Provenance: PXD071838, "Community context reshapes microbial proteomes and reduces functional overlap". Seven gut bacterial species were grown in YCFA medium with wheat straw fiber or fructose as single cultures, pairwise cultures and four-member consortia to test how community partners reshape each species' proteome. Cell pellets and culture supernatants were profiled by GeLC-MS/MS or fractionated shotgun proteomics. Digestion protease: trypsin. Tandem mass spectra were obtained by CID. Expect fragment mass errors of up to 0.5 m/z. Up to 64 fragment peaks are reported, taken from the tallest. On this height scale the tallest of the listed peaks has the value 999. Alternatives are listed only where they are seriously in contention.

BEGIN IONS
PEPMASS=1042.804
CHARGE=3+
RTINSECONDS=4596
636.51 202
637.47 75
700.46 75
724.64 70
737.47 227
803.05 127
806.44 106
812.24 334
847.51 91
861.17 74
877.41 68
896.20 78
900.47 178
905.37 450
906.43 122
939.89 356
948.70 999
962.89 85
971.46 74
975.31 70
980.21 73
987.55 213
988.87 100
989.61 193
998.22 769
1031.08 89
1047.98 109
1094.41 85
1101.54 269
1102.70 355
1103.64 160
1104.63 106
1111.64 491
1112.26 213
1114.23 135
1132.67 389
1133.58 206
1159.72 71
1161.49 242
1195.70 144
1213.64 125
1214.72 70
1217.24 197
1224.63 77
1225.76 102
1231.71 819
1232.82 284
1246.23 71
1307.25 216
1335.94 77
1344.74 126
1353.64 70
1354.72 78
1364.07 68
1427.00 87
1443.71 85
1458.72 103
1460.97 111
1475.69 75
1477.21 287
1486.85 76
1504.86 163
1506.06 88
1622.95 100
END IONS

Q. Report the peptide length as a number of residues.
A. 26 residues in total.

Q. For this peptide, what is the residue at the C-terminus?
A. That is arginine (R).

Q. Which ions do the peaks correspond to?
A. 948.70 (y15^2+) | 1231.71 (b11) | 998.22 (y16^2+) | 1111.64 (y18^2+) | 905.37 (y14^2+ or b8) | 1132.67 (b10) | 1102.70 (y18-H2O^2+) | 812.24 (y13^2+) | 1232.82 (b11 isotope) | 1101.54 (y9) | 1161.49 (y19^2+) | 737.47 (y6) | 1307.25 (y21^2+) | 987.55 (y8) | 1133.58 (b10 isotope) | 636.51 (y5) | 900.47 (y7) | 1504.86 (b13) | 1195.70 (b20^2+) | 1114.23 (b19^2+) | 803.05 (y13-H2O^2+) | 1344.74 (y11) | 1213.64 (y10-NH3 or b11-H2O) | 806.44 (b7) | 1225.76 (y20^2+) | 1354.72 (y22-H2O^2+) | 896.20 (y14-H2O^2+) | 1486.85 (b13-H2O) | 637.47 (y5 isotope) | 1246.23 (b21^2+) | 1353.64 (b23^2+)

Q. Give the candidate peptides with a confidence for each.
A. VADDLYEVQVVSWYDNENSYTSQM(ox)VR
Match confidence: 99%

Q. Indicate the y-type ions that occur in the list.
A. y5, y6, y7, y8, y9, y11, y13, y15, y16, y18, y19, y20 and y21.

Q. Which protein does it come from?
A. Glyceraldehyde-3-phosphate dehydrogenase (SAMN02745229_03712, A0A1M6EF42, Butyrivibrio fibrisolvens), residues 309 to 334; it is shared, with other genes numbering 1.